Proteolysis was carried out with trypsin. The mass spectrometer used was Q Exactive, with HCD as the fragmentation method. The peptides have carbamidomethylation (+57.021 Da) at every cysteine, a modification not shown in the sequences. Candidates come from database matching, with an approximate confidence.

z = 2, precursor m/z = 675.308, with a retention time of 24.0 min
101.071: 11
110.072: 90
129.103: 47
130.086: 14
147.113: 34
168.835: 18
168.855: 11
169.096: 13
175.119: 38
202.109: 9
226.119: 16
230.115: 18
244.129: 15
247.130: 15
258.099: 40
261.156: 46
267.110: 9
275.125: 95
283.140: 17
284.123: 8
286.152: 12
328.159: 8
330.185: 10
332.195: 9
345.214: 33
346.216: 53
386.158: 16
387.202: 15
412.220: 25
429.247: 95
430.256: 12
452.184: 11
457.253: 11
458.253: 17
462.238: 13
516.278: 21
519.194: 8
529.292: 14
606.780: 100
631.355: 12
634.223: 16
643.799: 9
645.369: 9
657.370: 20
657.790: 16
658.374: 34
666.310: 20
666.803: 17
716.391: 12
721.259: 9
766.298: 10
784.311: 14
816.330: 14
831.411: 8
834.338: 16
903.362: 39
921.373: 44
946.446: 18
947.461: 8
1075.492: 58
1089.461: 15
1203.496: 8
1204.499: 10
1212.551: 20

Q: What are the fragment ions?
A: y1 147.113 | y2 261.156 | y3 332.195 | y4 429.247 | y5 516.278 | y7 716.391 | y9 946.446 | y10 1075.492 | y11 1212.551 | y11^2+ 606.780 | b2 275.125 | b4 519.194 | b5 634.223 | b6 721.259 | b7 834.338 | b8 921.373 | b10 1089.461 | b11 1203.496 | y1-H2O 129.103 | y1-NH3 130.086 | y2-NH3 244.129 | y4-NH3 412.220 | b3-H2O 386.158 | b7-H2O 816.330 | b8-H2O 903.362 | b8-H2O^2+ 452.184 | a2 247.130 | p-H2O^2+ 666.310 | internal-PA 169.096 | internal-HE 267.110 | internal-PAN 283.140 | immonium H 110.072 | b11 13C 1204.499

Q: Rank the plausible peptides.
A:
1) HHEDDSLSPANK, almost certain, 99%

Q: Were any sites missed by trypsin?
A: The peptide contains none.